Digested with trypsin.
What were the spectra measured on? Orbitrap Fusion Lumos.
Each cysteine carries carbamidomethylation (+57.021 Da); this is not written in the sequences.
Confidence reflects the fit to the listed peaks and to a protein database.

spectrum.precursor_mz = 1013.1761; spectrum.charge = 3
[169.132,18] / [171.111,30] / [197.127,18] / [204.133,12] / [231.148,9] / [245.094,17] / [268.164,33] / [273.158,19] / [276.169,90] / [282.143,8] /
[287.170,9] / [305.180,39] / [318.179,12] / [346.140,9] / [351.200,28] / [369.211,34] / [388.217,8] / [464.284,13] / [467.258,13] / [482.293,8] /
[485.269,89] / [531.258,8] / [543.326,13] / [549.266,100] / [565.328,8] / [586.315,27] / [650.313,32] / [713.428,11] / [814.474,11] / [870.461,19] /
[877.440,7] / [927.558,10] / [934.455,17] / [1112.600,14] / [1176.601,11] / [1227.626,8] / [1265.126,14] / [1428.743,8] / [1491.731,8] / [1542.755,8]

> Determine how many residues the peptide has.
Residues: 28.

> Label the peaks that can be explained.
204.133,y2 +GK
305.180,y3 +T
549.266,y5 +PM(+15.99)
650.313,y6 +T
877.440,y8 +NI
934.455,y9 +G
1176.601,y11 +NK
1491.731,y14 +SLD
171.111,b2 +VA
318.179,b3 +F
543.326,b5 +KP
713.428,b7 +VA
814.474,b8 +T
927.558,b9 +I
464.284,b9 2+
287.170,y3-H2O
388.217,y4-CH4SO
485.269,y5-CH4SO
531.258,y5-H2O
586.315,y6-CH4SO
870.461,y9-CH4SO
1112.600,y11-CH4SO
1227.626,y12-CH4SO
1542.755,y15-CH4SO
169.132,int PV-CO
197.127,int PV
245.094,int PM(+15.99)
268.164,int PVA
276.169,int FK
346.140,int TPM(+15.99)
369.211,int PVAT
482.293,int PVATI

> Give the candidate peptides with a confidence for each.
VAFKPVATIM(+15.99)QTQDSLDNKGNITPM(+15.99)TGK 0.99

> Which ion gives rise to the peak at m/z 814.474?
Peak m/z 814.474 -> b8: the first 8 residues (VAFKPVAT), charge 1+.